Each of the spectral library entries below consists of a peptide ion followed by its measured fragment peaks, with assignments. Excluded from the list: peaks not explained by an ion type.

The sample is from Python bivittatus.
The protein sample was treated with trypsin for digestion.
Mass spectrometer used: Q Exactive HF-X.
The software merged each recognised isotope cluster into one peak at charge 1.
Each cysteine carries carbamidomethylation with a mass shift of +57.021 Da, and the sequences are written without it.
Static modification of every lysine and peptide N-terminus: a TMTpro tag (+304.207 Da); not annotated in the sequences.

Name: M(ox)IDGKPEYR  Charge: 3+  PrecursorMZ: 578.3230
136.076 9 immonium Y
158.093 7 y1-NH3
175.119 33 y1
305.215 15 whole tag
321.156 7 y2-NH3
338.182 80 y2
452.250 7 b1
547.251 11 y4-NH3
564.278 20 y4
616.363 34 b3-CH4SO
680.362 9 b3
1053.601 100 y6
1105.686 23 b5-CH4SO
1169.687 11 b5
1281.707 11 y8
1331.781 28 b7-CH4SO
1732.954 39 precursor
Reliability: 0.99

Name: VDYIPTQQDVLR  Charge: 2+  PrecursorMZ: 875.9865
158.092 1 y1-NH3
175.119 13 y1
271.176 2 y2-NH3
288.203 3 y2
305.214 7 whole tag
309.155 1 int PTQ-H2O
327.166 2 int PTQ
376.288 8 a1
387.271 20 y3
404.283 14 b1
455.225 2 int PTQQ
485.273 1 y4-NH3
502.298 2 y4
519.310 23 b2
570.252 7 int PTQQD
630.357 2 y5
654.378 3 a3
669.320 3 int PTQQDV
682.373 21 b3
758.415 2 y6
767.462 5 a4
795.457 28 b4
859.462 1 y7
939.490 4 y8-NH3
956.516 33 y8
993.557 1 b6
1069.600 6 y9
1232.663 34 y10
1330.665 2 y11-NH3
1347.690 15 y11
1364.701 3 b9
1446.756 3 b10-NH3
1750.965 100 precursor
Reliability: 0.99

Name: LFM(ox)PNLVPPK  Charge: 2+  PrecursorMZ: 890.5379
120.081 3 immonium F
212.103 3 int PN
305.214 8 whole tag
325.187 4 int PNL
390.304 6 a1
418.299 19 b1
424.255 2 int PNLV
451.320 30 y1
537.372 6 a2
548.373 16 y2
565.368 18 b2
627.415 3 y3-H2O
645.426 100 y3
648.405 13 b3-CH4SO
712.403 20 b3
744.495 5 y4
859.501 5 b5-CH4SO
923.499 6 b5
972.585 13 b6-CH4SO
1008.589 4 a6
1036.583 13 b6
1068.673 2 y7
1071.653 17 b7-CH4SO
1107.659 3 a7
1135.652 14 b7
1780.082 4 precursor
Reliability: 0.99

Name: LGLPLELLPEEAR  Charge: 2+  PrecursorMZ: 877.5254
158.092 2 y1-NH3
175.119 9 y1
246.156 11 y2
305.215 9 whole tag
340.187 4 int PLE
356.146 1 int PEE
375.199 5 y3
390.303 7 a1
418.299 16 b1
427.183 1 int PEEA
453.270 2 int LPLE
475.320 17 b2
560.409 10 a3
566.356 2 int PLELL
584.268 5 y5-NH3
588.404 26 b3
601.294 9 y5
697.352 1 y6-NH3
714.379 4 y6
798.542 3 b5
827.462 8 y7
927.584 6 b6
956.506 3 y8
1040.667 7 b7
1069.588 2 y9
1153.750 6 b8
1166.641 42 y10
1279.728 4 y11
1336.748 18 y12
1754.037 100 precursor
Reliability: 0.99

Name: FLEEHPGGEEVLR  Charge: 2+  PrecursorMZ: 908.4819
110.072 1 immonium H
175.119 8 y1
305.214 4 whole tag
387.271 3 y3
424.288 4 a1
452.282 11 b1
470.188 1 int PGGEE
516.314 4 y4
565.367 4 b2
569.257 1 int PGGEEV
666.414 1 a3
694.409 7 b3
702.378 1 y6
759.399 3 y7
795.457 2 a4
823.452 11 b4
839.425 2 y8-NH3
856.452 22 y8
899.477 2 precursor-H2O^2+
932.516 4 a5
960.511 9 b5
975.502 1 y9-H2O
993.510 13 y9
1104.540 1 y10-H2O
1122.554 7 y10
1251.596 5 y11
1300.650 2 b9
1364.680 8 y12
1429.690 6 b10
1528.759 4 b11
1641.844 2 b12
1815.954 100 precursor
Reliability: 0.99